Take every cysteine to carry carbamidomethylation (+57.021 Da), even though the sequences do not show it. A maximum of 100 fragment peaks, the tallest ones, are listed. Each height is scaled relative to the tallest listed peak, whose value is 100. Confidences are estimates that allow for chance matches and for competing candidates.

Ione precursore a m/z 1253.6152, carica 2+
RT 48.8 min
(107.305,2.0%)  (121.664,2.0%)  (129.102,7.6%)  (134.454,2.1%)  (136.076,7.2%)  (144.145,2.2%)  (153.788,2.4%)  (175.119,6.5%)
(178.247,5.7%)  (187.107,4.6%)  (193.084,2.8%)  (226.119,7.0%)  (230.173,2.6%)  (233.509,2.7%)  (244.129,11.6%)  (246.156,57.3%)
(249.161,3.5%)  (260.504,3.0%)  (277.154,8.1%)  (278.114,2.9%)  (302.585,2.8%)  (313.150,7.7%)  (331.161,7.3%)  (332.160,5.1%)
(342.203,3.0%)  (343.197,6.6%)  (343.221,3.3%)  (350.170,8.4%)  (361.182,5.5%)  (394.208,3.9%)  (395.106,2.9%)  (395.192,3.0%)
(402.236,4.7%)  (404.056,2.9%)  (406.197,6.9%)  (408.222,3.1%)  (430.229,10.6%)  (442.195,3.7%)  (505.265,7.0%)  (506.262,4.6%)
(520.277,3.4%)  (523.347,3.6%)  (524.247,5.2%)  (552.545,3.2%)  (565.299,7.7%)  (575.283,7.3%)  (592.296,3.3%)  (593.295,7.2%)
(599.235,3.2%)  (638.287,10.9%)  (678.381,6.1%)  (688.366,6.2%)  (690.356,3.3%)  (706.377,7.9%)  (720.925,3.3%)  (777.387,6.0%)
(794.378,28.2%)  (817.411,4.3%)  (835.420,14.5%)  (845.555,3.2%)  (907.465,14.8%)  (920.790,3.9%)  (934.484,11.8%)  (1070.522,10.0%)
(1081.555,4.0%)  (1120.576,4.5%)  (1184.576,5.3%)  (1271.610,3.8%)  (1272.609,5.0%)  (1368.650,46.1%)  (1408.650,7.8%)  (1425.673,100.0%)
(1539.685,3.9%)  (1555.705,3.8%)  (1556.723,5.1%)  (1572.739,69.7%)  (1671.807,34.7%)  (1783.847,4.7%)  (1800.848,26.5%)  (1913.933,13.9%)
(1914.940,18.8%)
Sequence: DKSVYLEVFGPSNYIGVNYDAR
Reliability: 0.99
Alternative assignments: none
Calculated mass: 2505.2176 Da
Precursor mass error: -0.7 ppm
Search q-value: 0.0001
Residues whose order the peaks leave open: D1-K2, G16-V17
Annotation: 136.076 = immonium Y, 175.119 = y(1), 187.107 = internal-SV, 226.119 = b(2)-H2O, 244.129 = b(2), 246.156 = y(2), 249.161 = internal-YL-CO, 277.154 = internal-YL, 278.114 = internal-NY, 313.150 = b(3)-H2O, 331.161 = b(3), 332.160 = internal-SVY-H2O, 342.203 = internal-LEV, 350.170 = internal-SVY, 361.182 = y(3), 402.236 = a(4), 406.197 = internal-YLE, 430.229 = b(4), 505.265 = internal-VYLE, 524.247 = y(4), 565.299 = a(5), 575.283 = b(5)-H2O, 593.295 = b(5), 638.287 = y(5), 678.381 = a(6), 688.366 = b(6)-H2O, 706.377 = b(6), 794.378 = y(7), 817.411 = b(7)-H2O, 835.420 = b(7), 907.465 = y(8), 934.484 = b(8), 1070.522 = y(9), 1081.555 = b(9), 1120.576 = b(10)-H2O, 1184.576 = y(10), 1271.610 = y(11), 1272.609 = y(11) M+1, 1368.650 = y(12), 1408.650 = y(13)-NH3, 1425.673 = y(13), 1555.705 = y(14)-NH3, 1572.739 = y(14), 1671.807 = y(15), 1800.848 = y(16), 1913.933 = y(17), 1914.940 = y(17) M+1

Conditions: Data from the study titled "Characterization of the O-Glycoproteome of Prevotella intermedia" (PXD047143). Derived from Prevotella intermedia ATCC 25611 = DSM 20706. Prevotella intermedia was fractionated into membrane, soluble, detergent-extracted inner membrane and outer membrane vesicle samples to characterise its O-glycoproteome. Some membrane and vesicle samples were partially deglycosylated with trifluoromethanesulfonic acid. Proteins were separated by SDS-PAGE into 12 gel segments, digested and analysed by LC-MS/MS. Recorded for this sample: strain: ATCC 25611. Enzymatic digestion was performed using trypsin. Note that the instrument was Orbitrap Fusion Lumos.